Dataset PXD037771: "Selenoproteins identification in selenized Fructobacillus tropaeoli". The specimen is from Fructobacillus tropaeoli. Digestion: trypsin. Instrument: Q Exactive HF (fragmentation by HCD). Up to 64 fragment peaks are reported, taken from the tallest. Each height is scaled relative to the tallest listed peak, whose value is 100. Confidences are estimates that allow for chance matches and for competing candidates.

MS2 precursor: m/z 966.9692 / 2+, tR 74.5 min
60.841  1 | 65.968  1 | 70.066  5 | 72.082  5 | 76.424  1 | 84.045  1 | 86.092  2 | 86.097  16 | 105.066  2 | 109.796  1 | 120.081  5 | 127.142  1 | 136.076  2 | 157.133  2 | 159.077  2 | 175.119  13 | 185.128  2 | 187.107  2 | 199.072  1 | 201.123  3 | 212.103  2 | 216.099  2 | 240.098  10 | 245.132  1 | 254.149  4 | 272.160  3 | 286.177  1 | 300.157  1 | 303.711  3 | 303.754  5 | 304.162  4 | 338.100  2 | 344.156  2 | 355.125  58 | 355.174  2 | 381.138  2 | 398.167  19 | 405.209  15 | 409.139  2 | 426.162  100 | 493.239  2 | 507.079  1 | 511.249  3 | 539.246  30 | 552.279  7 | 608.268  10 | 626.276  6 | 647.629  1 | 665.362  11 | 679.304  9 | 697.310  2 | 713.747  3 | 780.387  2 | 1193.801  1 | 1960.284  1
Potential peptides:
1) [Gln->pyro-Glu]-QQDALSALSGGAADLFTER 0.99
Modified residues: cyclisation to pyroglutamate on the N-terminus; Molecular formula: C82H129N23O31; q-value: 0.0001; Protein: Protein-export membrane protein SecG (FTRO_0060180, A0A3F3H4A4); Protein positions: 27-45; Organism: Fructobacillus tropaeoli; Neutral mass: 1931.924 Da
Peak identities:
426.162  b_4
355.125  b_3
539.246  b_5
398.167  a_4
86.097  imm. L/I
405.209  y_3
175.119  y_1
665.362  y_5
608.268  b_6-H2O
240.098  b_2
679.304  b_7-H2O
552.279  y_4
626.276  b_6
120.081  imm. F
304.162  y_2
254.149  internal-ALS-H2O
272.160  internal-ALS
511.249  a_5
201.123  internal-LS
159.077  internal-SA
780.387  y_6
697.310  b_7
157.133  internal-AL-CO
212.103  a_2
185.128  internal-AL
338.100  b_3-NH3
409.139  b_4-NH3
84.045  a_1
300.157  internal-DAL